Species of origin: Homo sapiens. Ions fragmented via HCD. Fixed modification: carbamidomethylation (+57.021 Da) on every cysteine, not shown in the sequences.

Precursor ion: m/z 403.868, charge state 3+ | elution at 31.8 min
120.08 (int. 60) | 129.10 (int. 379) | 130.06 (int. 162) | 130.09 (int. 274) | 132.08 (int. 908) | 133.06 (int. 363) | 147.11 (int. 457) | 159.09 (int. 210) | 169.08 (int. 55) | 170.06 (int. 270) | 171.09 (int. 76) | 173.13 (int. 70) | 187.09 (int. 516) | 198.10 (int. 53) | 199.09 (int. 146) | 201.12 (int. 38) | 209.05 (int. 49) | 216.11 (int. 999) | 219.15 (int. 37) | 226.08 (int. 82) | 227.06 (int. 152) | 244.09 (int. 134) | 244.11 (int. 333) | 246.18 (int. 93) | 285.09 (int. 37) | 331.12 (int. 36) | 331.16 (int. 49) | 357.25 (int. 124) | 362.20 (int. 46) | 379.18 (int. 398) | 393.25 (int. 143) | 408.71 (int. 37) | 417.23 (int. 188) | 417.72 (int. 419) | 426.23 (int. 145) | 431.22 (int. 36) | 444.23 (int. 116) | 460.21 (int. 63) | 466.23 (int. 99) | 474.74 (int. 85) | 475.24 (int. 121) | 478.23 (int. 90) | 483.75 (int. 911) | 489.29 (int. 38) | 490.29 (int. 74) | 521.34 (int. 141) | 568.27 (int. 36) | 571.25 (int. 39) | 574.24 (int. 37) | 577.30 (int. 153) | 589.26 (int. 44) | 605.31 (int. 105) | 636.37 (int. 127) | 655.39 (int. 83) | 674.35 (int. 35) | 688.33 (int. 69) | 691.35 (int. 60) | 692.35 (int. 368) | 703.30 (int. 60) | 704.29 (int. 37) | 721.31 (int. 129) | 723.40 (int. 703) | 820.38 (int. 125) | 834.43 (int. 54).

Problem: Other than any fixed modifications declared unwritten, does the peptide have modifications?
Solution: No, none.

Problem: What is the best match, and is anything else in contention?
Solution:
1. GWDQSDKFVK (confidence 99%)

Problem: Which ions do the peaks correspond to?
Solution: 216.11 is a2, 483.75 is y8²⁺, 723.40 is y6, 147.11 is y1, 417.72 is y7-NH3²⁺, 129.10 is y1-H2O, 244.11 is b2, 130.09 is y1-NH3, 159.09 is imm(W), 417.23 is y7-H2O²⁺, 426.23 is y7²⁺, 393.25 is y3, 521.34 is y4, 636.37 is y5, 475.24 is y8-NH3²⁺, 246.18 is y2, 478.23 is SDKF internal, 474.74 is y8-H2O²⁺, 120.08 is imm(F), 834.43 is y7-NH3, 331.16 is SDK internal, 362.20 is y6²⁺, 568.27 is y9-NH3²⁺, 331.12 is DQS internal

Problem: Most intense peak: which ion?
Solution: That's a2 at m/z 216.11, in other words the first 2 residues (GW), charge 1+, minus CO.